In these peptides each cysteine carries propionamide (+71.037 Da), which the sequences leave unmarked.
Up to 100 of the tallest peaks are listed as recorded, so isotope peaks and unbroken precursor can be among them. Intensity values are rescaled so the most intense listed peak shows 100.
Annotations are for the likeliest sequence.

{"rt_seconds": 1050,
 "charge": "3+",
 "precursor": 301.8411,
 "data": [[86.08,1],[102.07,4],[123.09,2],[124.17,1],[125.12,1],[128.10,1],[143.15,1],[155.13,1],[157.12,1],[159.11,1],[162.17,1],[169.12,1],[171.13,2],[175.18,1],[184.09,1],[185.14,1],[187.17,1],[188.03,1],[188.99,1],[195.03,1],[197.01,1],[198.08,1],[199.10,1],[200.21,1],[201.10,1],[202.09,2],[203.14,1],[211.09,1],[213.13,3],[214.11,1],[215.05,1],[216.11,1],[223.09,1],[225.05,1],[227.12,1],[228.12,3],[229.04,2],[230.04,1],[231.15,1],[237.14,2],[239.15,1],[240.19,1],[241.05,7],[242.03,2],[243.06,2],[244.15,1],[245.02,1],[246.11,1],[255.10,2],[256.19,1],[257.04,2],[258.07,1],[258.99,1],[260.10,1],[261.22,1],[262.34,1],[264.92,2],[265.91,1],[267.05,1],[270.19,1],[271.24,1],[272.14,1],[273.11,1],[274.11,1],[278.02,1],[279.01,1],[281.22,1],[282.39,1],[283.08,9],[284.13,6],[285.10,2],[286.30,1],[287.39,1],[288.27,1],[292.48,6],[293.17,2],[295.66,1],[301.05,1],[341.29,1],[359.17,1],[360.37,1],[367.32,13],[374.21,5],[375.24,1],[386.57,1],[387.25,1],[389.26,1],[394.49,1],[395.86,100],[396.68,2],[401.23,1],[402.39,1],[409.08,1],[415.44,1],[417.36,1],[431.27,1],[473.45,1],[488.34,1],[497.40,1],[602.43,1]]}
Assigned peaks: 374.21 y3 +AKR, 367.32 y6^2 +MEV, 395.86 y7^2 +G, 228.12 y4-H2O^2, 375.24 y3 M+1
Leading candidate: IGMEVAKR, probable
Molecular formula: C38H70N12O11S
Share of listed intensity explained: 55%
Cleavages seen: 3 of 7
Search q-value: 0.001
Measured neutral mass: 902.501 Da
Order not fixed by the main ion series: M3-V5, A6-R8

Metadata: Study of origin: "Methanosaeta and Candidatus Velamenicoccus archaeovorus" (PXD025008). The sample: run type: fraction series; organism: Methanosaeta and Candidatus Velamenicoccus archaeovorus (enrichment culture); material: cells; medium: methanogenic medium with limonene as carbon source; fraction: gel slice 01. Digestion was done with trypsin. Acquisition: CID on LTQ Orbitrap Velos. Fragment masses are of low resolution, good to about 0.5 m/z.